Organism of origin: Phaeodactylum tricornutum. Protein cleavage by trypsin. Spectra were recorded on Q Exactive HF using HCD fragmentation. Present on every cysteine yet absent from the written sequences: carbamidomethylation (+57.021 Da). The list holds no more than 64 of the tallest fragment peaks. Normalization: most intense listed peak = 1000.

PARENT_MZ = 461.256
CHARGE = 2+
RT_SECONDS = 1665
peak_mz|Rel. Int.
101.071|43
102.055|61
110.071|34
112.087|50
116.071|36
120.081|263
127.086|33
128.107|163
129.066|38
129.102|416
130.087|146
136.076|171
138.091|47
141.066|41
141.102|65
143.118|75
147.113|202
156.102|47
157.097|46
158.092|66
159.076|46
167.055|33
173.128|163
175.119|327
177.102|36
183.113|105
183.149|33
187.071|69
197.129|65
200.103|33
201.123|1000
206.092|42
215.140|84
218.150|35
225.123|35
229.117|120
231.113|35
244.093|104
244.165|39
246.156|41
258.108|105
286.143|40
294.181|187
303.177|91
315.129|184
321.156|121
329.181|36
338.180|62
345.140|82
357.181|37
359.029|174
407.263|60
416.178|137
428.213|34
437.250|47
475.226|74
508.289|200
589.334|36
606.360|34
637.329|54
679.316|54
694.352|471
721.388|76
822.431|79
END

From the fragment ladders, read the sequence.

Since the precursor at m/z 461.256 has charge 2+, its neutral mass is 920.497 Da.

y ions in order from the C-terminus, measured from water plus a proton (19.018):
y1 147.113: +128.095 = K
y2 294.181: +147.068 = F
y3 407.263: +113.082 = L/I
y5 606.360: +199.097 = a mass that would fit A + Q
y6 721.388: +115.028 = D
y7 822.431: +101.043 = T
Final y -> MH+: 99.07 = V

Putting the steps together: VTD{199.097}LFK. This is not a full sequence. L is written for L/I.

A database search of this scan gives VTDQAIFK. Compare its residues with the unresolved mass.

Gap 199.097 -> QA (199.096)
The peptide's calculated mass is 920.497 Da.

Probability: 99%
Ion assignments:
  101.07 Q immonium
  120.08 F immonium
  129.10 y1-H2O+
  130.09 y1-NH3+
  147.11 y1+
  173.13 a2+
  183.11 b2-H2O+
  201.12 b2+
  294.18 y2+
  315.13 int DQA
  345.14 int TDQ
  407.26 y3+
  416.18 int TDQA
  428.21 int DQAI
  589.33 y5-NH3+
  606.36 y5+
  721.39 y6+
  822.43 y7+